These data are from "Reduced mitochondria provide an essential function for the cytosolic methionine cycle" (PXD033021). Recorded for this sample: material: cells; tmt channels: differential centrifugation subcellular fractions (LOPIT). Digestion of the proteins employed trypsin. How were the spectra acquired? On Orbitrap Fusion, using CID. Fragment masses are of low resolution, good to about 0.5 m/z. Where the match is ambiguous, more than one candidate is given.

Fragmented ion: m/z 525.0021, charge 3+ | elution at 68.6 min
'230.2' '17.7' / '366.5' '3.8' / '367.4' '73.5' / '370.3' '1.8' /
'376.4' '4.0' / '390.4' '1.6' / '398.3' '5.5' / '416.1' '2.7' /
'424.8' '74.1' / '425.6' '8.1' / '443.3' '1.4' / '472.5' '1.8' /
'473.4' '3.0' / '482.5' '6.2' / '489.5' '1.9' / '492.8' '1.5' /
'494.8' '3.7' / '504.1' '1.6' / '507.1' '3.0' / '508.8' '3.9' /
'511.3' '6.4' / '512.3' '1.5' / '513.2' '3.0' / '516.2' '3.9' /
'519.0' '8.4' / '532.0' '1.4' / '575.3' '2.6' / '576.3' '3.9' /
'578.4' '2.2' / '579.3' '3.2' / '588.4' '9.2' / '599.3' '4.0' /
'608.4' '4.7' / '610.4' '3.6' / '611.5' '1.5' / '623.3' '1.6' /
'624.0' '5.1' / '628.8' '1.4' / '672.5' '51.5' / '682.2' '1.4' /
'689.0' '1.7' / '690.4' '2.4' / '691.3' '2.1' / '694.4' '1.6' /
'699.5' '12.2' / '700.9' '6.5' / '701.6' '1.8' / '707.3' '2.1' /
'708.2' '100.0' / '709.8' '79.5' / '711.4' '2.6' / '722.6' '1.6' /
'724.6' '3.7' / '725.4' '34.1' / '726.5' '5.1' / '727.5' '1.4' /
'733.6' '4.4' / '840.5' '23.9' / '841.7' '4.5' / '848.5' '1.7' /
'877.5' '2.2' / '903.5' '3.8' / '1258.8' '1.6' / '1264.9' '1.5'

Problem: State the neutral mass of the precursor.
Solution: Neutral mass = 3 × (m/z − 1.00728) = 1571.984 Da.

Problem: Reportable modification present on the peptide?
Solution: Yes. Modification(s): a TMT 6/10/11-plex tag on the N-terminus, a TMT 6/10/11-plex tag on K7 and a TMT 6/10/11-plex tag on K8.

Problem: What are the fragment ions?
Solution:
ion	m/z
y1 +K[+229.1629]	376.4
y2 +K[+229.1629]	733.6
y2 2+	367.4
y3 2+ +D	424.8
y4 2+ +D	482.5
y6 2+ +LV	588.4
y7 2+ +A	624.0
b2 +[+229.1629]-PA	398.3
b3 +L	511.3
b4 +V	610.4
b5 +D	725.4
b6 +D	840.5
b7 2+ +K[+229.1629]	599.3
y4-H2O 2+	473.4
precursor-H2O 3+	519.0
b3 M+1	512.3
b4 M+1	611.5
b5 M+1	726.5
b6 M+1	841.7

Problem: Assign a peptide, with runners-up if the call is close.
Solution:
  [+229.1629]-PALVDDK[+229.1629]K[+229.1629] 0.99

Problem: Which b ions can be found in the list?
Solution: b2, b3, b4, b5, b6 and b7.